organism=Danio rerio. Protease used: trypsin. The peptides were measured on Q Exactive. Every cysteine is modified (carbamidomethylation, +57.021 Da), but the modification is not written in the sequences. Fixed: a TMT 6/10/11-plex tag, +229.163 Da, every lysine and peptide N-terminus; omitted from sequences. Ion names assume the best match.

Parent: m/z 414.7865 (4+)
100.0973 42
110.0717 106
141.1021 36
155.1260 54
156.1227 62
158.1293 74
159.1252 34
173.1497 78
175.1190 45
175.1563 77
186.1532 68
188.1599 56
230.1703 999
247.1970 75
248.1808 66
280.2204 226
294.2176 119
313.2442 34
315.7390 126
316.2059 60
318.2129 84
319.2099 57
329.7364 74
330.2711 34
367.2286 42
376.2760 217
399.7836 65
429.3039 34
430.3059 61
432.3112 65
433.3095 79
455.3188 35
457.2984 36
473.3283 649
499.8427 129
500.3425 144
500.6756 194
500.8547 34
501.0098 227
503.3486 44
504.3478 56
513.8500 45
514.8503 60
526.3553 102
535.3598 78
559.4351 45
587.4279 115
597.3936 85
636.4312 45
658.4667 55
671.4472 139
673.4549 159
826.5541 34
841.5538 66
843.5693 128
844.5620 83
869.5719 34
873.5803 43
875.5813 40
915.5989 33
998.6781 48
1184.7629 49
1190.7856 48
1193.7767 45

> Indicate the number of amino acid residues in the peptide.
7 residues.

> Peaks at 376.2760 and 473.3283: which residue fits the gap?
The residue matching the gap of 97.0523 is proline (P), residue mass 97.0528.

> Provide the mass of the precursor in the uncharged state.
M = (m/z − 1.00728) × 4 = 1655.117 Da.

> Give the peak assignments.
230.17 = tag ion, 294.22 = b1++, 329.74 = b2++, 376.28 = y1, 455.32 = y2-H2O, 473.33 = y2, 499.84 = y5++, 500.34 = y5++ iso1, 526.36 = int PAK, 535.36 = y6++, 559.44 = a1, 587.43 = b1, 597.39 = int APAK, 658.47 = b2, 826.55 = b4, 998.68 = y5

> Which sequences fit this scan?
KAPAKPK [98%]

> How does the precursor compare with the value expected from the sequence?
The theoretical m/z is 414.7890, which gives an error of -6.1 ppm.